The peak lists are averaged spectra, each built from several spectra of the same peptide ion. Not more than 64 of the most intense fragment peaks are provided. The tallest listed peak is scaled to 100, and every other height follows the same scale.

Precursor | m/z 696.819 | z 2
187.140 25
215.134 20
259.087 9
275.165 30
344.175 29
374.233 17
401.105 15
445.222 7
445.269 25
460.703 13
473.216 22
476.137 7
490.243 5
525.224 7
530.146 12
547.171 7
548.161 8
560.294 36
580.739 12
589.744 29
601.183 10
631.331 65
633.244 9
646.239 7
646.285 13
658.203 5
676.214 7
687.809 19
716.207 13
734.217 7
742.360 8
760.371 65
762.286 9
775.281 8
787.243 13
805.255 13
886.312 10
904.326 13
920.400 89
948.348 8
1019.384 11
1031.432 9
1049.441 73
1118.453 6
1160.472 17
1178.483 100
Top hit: TIEEC[Carbamidomethyl]EADAVAGK
Est. probability: 99%
Modified residues: carbamidomethylation on C5
Elemental formula: C56H93N15O24S
Calculated mass: 1391.6239 Da
Order not shown by the fragments: A11-K13
Labelled peaks:
187.140 → a2+
215.134 → b2+
259.087 → internal EE
275.165 → y3+
344.175 → b3+
374.233 → y4+
445.222 → a4+
445.269 → y5+
460.703 → y9++
473.216 → b4+
476.137 → internal C[Carbamidomethyl]EAD
525.224 → y10++
548.161 → internal EEC[Carbamidomethyl]E
560.294 → y6+
580.739 → y11-H2O++
589.744 → y11++
631.331 → y7+
633.244 → b5+
646.285 → y12++
687.809 → precursor-H2O++
742.360 → y8-H2O+
760.371 → y8+
762.286 → b6+
920.400 → y9+
948.348 → b8+
1019.384 → b9+
1031.432 → y10-H2O+
1049.441 → y10+
1118.453 → b10+
1160.472 → y11-H2O+
1178.483 → y11+

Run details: Sample: Zea mays. The peptide ions were fragmented by CID.